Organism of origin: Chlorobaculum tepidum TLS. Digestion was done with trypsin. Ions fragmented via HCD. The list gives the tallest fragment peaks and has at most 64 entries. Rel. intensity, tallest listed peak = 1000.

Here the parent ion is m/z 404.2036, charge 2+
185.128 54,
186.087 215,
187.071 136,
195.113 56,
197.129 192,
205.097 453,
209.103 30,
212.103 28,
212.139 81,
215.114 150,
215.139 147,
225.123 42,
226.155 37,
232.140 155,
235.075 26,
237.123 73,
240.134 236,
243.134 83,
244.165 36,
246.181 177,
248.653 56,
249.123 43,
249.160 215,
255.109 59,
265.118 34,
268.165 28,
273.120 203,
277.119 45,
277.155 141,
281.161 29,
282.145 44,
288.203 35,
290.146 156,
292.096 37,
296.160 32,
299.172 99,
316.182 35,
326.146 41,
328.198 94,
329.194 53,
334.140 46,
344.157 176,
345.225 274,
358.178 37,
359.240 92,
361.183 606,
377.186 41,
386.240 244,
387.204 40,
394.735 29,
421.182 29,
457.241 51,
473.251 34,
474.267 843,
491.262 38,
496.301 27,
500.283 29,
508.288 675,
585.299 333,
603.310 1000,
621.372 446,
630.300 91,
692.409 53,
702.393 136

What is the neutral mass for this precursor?
A neutral mass of 806.393 Da follows from (m/z − 1.00728) × 2.

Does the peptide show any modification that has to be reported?
Nope.

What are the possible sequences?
{"GFELADR": "98%"}

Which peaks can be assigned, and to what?
185.128 (int(LA)), 187.071 (int(AD)), 205.097 (b_2), 215.139 (int(EL-28)), 225.123 (int(EL-18)), 243.134 (int(EL)), 249.123 (int(FE-28)), 273.120 (y_2-17), 277.119 (int(FE)), 290.146 (y_2), 334.140 (b_3), 344.157 (y_3-17), 361.183 (y_3), 457.241 (y_4-17), 474.267 (y_4), 585.299 (y_5-18), 603.310 (y_5)
Likely also present: NALYLGR (2+, m/z 403.73): 186.087 (b_2), 232.140 (y_2), 299.172 (b_3), 345.225 (y_3), 508.288 (y_4), 621.372 (y_5), 692.409 (y_6)